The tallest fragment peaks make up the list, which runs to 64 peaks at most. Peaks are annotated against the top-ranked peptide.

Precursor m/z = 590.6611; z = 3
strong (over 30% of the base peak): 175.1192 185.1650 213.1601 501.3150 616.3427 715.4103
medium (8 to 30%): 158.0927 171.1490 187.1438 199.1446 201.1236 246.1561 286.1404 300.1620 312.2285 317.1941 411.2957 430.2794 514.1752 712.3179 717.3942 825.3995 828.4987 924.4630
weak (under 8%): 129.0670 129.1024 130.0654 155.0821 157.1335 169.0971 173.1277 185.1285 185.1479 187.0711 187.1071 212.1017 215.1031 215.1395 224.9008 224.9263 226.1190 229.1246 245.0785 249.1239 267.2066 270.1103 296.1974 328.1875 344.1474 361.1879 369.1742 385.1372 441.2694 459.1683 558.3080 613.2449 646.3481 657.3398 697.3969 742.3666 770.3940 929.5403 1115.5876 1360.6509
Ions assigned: y1 (175.12); y2 (246.16); y3 (317.19); y4 (430.28); y5 (501.32); y6 (616.34); y7 (715.41); y8 (828.50); y9 (929.54); y11²⁺ (558.31); b2 (213.16); b3 (312.23); b4 (411.30); b7 (770.39); y1-NH3 (158.09); y7-H2O (697.40); b9-H2O (924.46); a2 (185.17); int(AI-CO) (157.13); int(VV-CO) (171.15); int(AI) (185.13); int(DA) (187.07); int(VD-CO) (187.11); int(TI-CO) (187.14); int(VV) (199.14); int(VD) (215.10); int(TI) (215.14); int(ED) (245.08); int(VDA) (286.14); int(VVE) (328.19); int(VED) (344.15); int(LVVE) (441.27)
Assignment: VLVVEDDATIVDAIAAR (secure, 99%)
Modified residues: none
Calculated mass: 1768.9571 Da
Share of listed intensity explained: 77%
Backbone bonds with an ion: 14 of 16
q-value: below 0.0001
Organism: Streptomyces peucetius
Precursor neutral mass: 1768.961 Da

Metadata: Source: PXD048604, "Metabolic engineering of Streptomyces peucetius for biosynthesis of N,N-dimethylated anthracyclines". Sample organism: Streptomyces peucetius subsp. caesius. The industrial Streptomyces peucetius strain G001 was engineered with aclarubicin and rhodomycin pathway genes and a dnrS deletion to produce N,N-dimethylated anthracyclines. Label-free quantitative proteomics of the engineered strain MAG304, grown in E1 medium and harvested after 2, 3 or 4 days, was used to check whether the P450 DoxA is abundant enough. Proteins were subjected to digestion with trypsin. Tandem mass spectra were obtained on Q Exactive HF by means of HCD fragmentation.